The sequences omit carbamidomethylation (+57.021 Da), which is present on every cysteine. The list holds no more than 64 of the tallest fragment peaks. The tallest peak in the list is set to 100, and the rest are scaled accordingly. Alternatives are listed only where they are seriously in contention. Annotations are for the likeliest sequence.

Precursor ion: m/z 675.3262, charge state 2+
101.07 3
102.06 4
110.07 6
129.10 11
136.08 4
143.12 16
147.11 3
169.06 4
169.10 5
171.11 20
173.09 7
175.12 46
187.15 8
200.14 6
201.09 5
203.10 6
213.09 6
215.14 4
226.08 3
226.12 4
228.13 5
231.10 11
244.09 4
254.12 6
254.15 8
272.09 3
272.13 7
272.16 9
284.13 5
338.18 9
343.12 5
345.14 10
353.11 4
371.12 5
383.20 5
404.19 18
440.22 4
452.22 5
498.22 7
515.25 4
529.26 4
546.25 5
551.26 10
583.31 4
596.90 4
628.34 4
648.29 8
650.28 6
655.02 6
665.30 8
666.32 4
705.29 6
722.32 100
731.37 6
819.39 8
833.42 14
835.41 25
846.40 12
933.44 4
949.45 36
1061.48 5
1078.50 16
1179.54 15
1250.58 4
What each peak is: 175.12 -> y1 +R, 404.19 -> y3 +ND, 551.26 -> y4 +F, 665.30 -> y5 +N, 722.32 -> y6 +G, 835.41 -> y7 +I, 949.45 -> y8 +N, 1078.50 -> y9 +E, 1179.54 -> y10 +T, 1250.58 -> y11 +A, 171.11 -> b2 +VA, 272.16 -> b3 +T, 515.25 -> b5 +EN, 628.34 -> b6 +I, 705.29 -> y6-NH3, 1061.48 -> y9-NH3, 254.15 -> b3-H2O, 383.20 -> b4-H2O, 498.22 -> b5-NH3, 143.12 -> a2, 666.32 -> parent-H2O++, 173.09 -> internal-AT, 200.14 -> internal-NI-CO, 203.10 -> internal-TE-CO, 213.09 -> internal-TE-H2O, 226.08 -> internal-EN-H2O, 228.13 -> internal-NI, 231.10 -> internal-TE, 244.09 -> internal-EN, 345.14 -> internal-TEN, 102.06 -> immonium E
Best candidate: VATENIGNFNDR
Posterior probability: 0.99
Modifications: none; Precursor error: +0.5 ppm; Share of listed intensity explained: 69%; Protein: Importin N-terminal domain-containing protein (SMACR_04697, A0A8S8ZN91); Location: 1003-1014; Taxon: Sordaria macrospora; Precursor neutral mass: 1348.638 Da

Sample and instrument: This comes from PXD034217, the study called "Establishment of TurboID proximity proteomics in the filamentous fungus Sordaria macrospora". Sample source (organism): Sordaria macrospora. The study establishes TurboID-based proximity labeling (BioID) in the filamentous fungus Sordaria macrospora, using the STRIPAK complex interactor SCI1 as bait. Four biological replicates of a deletion strain complemented with SCI1-TurboID and four of a control strain expressing free TurboID were biotin-boosted, and biotinylated proteins were affinity-enriched and quantified label-free. Conditions of this sample: material: mycelium; medium: Sordaria Westergaard's medium with 50 nM biotin and 40 mg/L arginine; time: 4 days growth; treatment: biotin boost 10 µM, 30 min; extract: biotin affinity purification (Strep-Tactin). Cleaved with trypsin. The instrument was Q Exactive HF. Note that fragments of known charge are reported as if singly charged.